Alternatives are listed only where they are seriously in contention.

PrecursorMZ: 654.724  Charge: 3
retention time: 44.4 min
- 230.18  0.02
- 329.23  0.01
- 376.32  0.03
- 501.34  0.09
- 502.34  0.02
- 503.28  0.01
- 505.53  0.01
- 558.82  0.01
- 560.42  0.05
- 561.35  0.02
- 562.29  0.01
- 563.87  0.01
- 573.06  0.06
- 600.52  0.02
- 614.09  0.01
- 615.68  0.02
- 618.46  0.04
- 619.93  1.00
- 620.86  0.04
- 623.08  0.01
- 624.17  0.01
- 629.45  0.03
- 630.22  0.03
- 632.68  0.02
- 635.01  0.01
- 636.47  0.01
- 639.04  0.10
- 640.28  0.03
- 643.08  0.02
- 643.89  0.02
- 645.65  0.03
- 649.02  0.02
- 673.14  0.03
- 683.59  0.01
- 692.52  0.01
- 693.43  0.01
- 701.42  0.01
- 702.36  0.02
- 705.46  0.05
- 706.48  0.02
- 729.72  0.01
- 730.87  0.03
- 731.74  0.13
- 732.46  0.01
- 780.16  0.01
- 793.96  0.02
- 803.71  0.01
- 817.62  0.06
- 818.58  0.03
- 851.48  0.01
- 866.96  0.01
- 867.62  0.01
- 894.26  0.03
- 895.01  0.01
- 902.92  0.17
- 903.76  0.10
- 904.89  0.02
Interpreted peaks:
y_1	376.32
y_4	618.46
y_5	705.46
y_10^2	731.74
y_12^2	817.62
b_3	501.34
b_7^2	573.06
b_8^2	629.45
b_9^2	673.14
b_3 13C	502.34
y_5 13C	706.48
Interpretation: (+229.16)-VGDK(+229.16)GTQLSGGQK(+229.16)
Match probability: 99%
Mods: a TMT 6/10/11-plex tag on the N-terminus, a TMT 6/10/11-plex tag on K4 and a TMT 6/10/11-plex tag on K13 | Share of listed intensity explained: 20% | Backbone bonds with an ion: 6 of 12 | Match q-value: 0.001

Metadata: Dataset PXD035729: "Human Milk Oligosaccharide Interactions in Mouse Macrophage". The sample comes from Mus musculus. Proteolytic enzyme: trypsin. MS2 fragmentation method: CID. Fragment m/z values are accurate only to about 0.5.